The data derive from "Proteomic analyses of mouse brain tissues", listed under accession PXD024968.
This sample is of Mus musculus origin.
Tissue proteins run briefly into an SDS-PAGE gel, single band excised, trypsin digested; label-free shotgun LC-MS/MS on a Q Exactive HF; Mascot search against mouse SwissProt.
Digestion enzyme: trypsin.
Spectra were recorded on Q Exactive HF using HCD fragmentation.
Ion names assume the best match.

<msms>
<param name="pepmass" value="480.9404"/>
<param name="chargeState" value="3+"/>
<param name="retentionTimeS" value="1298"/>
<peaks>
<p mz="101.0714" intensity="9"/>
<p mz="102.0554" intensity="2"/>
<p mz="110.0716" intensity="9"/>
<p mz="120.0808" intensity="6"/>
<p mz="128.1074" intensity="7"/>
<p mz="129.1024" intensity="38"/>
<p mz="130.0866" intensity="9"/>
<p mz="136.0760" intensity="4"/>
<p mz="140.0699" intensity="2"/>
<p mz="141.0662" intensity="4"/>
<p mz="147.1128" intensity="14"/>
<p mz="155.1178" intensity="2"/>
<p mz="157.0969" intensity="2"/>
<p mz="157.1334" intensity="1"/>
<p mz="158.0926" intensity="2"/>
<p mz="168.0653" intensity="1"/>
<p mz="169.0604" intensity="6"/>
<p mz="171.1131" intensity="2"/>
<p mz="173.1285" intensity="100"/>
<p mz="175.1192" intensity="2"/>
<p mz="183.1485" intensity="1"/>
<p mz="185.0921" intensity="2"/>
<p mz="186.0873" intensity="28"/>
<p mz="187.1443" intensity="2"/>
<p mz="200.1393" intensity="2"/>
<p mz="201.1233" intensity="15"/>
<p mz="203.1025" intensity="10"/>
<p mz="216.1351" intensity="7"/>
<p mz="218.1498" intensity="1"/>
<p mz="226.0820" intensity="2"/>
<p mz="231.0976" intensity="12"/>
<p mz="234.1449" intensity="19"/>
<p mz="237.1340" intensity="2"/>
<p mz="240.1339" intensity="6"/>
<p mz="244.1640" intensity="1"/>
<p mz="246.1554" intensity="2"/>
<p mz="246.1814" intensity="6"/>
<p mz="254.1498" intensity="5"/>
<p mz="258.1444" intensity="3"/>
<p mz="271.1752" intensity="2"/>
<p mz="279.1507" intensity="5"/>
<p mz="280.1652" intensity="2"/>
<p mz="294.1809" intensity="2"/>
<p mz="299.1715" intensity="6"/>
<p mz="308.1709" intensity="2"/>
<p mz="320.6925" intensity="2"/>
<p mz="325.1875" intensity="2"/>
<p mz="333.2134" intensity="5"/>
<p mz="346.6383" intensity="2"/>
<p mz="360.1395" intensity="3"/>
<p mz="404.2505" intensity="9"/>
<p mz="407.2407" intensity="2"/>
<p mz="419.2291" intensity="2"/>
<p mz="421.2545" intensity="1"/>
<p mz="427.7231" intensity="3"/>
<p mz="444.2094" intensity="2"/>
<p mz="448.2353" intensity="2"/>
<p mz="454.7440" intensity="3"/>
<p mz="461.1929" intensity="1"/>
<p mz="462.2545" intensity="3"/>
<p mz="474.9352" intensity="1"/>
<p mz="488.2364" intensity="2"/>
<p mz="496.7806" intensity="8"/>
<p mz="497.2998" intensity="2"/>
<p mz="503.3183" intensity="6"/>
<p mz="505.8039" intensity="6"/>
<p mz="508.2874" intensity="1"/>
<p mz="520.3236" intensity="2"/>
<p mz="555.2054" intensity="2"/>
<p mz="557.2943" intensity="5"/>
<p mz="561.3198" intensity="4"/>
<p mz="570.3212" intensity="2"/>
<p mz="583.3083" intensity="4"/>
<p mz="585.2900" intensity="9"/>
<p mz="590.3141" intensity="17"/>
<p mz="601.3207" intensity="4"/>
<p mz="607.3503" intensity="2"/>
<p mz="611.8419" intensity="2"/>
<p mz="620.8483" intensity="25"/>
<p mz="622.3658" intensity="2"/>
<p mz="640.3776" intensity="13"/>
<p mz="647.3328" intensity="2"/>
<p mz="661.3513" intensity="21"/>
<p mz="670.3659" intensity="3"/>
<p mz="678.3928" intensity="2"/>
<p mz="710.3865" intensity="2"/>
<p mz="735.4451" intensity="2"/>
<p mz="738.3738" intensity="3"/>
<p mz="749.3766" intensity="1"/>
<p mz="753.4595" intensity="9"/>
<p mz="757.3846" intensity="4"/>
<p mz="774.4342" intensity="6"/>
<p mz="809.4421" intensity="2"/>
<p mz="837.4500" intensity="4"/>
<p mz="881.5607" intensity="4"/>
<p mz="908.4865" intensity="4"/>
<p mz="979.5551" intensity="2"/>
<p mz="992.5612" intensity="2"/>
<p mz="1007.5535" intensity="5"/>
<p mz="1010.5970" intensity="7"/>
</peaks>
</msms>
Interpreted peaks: 173.1285 -> a(2) | 129.1024 -> y(1)-H2O | 620.8483 -> y(11)^2 | 234.1449 -> y(2) | 201.1233 -> b(2) | 147.1128 -> y(1) | 640.3776 -> y(6) | 231.0976 -> int TE | 203.1025 -> int TE-CO | 404.2505 -> y(4) | 130.0866 -> y(1)-NH3 | 753.4595 -> y(7) | 110.0716 -> Imm-H | 216.1351 -> y(2)-H2O | 1010.5970 -> y(9) | 503.3183 -> y(5) | 240.1339 -> int EK-H2O | 505.8039 -> y(9)^2 | 333.2134 -> y(3) | 881.5607 -> y(8) | 561.3198 -> y(10)-H2O^2 | 360.1395 -> int TEE | 258.1444 -> int EK | 622.3658 -> y(6)-H2O | 611.8419 -> y(11)-H2O^2 | 407.2407 -> int HVAV | 570.3212 -> y(10)^2 | 102.0554 -> Imm-E | 237.1340 -> int HV | 308.1709 -> int HVA | 735.4451 -> y(7)-H2O | 171.1131 -> int VA | 320.6925 -> y(6)^2 | 488.2364 -> int TEEK | 474.9352 -> parent-H2O^3 | 421.2545 -> int IHVA | 508.2874 -> int EKIH
Hits:
1) TVTEEKIHVAVSK, probability 99%
Modified residues: none | Theoretical neutral mass: 1439.7984 Da | Intensity explained: 59% | From protein: Titin (Ttn, A2ASS6)
Probable co-eluting peptide: ANIAGATDVK (2+), giving 186.0873 -> b(2) | 246.1814 -> y(2) | 299.1715 -> b(3) | 462.2545 -> y(4) | 590.3141 -> y(6) | 661.3513 -> y(7) | 774.4342 -> y(8)